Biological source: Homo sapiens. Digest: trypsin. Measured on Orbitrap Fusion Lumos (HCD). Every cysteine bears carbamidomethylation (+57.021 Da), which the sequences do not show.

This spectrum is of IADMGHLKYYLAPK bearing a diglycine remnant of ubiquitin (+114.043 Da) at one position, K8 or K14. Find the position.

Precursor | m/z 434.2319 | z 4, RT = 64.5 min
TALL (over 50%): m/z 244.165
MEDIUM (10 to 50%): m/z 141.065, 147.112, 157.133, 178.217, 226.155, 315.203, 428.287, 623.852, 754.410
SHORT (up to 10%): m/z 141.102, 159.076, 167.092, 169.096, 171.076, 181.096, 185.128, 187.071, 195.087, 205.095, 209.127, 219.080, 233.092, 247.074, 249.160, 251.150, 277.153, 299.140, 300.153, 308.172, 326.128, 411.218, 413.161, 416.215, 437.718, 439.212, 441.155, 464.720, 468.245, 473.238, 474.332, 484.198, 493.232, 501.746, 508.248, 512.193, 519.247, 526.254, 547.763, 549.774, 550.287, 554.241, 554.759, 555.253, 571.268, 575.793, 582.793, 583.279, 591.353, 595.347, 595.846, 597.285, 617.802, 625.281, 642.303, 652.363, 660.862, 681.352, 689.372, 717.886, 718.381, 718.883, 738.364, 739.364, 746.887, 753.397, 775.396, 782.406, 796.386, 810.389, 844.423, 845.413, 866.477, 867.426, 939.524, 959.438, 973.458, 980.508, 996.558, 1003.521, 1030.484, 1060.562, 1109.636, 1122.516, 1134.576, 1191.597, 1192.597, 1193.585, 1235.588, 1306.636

Putting the modification on K8 matches y1 at 147.112, y2 at 244.165 and y3 at 315.203; putting it on K14 does not. The site is K8: IADMGHLK[GG]YYLAPK.

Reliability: 0.99
Labelled peaks: 244.165 y2, 315.203 y3, 226.155 y2-H2O, 157.133 a2, 147.112 y1, 428.287 y4, 754.410 y6, 623.852 y9^2, 185.128 b2, 591.353 y5, 159.076 internal AD-CO, 625.281 b6, 219.080 internal DM-CO, 326.128 internal MGH, 187.071 internal AD, 775.396 y12^2, 996.558 y7, 195.087 internal GH, 441.155 internal DMGH, 141.102 internal AP-CO, 718.883 y11^2+2i, 652.363 y10^2, 718.381 y11^2+i, 1109.636 y8, 1306.636 b10, 717.886 y11^2, 169.096 internal AP, 249.160 internal YL-CO, 439.212 internal MGHL, 300.153 b3, 597.285 a6, 308.172 internal GHL, 251.150 internal HL, 980.508 b8, 247.074 internal DM, 277.153 internal YL, 167.092 internal GH-CO, 738.364 b7